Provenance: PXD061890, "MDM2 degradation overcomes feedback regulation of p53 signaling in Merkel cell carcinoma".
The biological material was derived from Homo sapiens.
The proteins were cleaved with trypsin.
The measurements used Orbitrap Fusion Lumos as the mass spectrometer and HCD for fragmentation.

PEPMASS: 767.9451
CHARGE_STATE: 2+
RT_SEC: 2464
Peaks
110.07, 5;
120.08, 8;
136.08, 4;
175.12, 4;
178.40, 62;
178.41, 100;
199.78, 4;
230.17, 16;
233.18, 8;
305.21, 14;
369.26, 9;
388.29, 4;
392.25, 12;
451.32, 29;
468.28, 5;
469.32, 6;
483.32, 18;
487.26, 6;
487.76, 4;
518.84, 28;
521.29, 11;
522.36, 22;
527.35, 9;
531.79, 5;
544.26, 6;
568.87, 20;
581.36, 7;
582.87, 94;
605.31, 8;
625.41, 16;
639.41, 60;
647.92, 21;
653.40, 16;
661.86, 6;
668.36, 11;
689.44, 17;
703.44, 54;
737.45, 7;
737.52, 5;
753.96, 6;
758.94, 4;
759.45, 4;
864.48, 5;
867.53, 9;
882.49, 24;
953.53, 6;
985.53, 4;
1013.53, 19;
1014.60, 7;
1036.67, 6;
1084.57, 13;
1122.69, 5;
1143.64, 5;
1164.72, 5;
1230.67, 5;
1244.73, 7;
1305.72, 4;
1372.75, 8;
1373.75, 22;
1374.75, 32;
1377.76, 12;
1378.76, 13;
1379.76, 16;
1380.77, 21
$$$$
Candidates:
1. (+304.21)-SEFTLMAK(+304.21) (99%)
Calculated mass: 1533.8722 Da; Matched intensity: 21%; Cleavages seen: 6 of 7; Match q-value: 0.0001; From protein: Syntaxin-5 (STX5, Q13190); Taxon: Homo sapiens; Residues the ladder does not order: T4-L5
Fragment assignments:
120.08 F immonium
305.21 intact tag
392.25 b1
451.32 y1
521.29 b2
522.36 y2
653.40 y3
668.36 b3
758.94 prec-18^2
759.45 prec-18^2 iso1
864.48 b5-18
867.53 y5
882.49 b5
1013.53 b6
1014.60 y6
1084.57 b7
1143.64 y7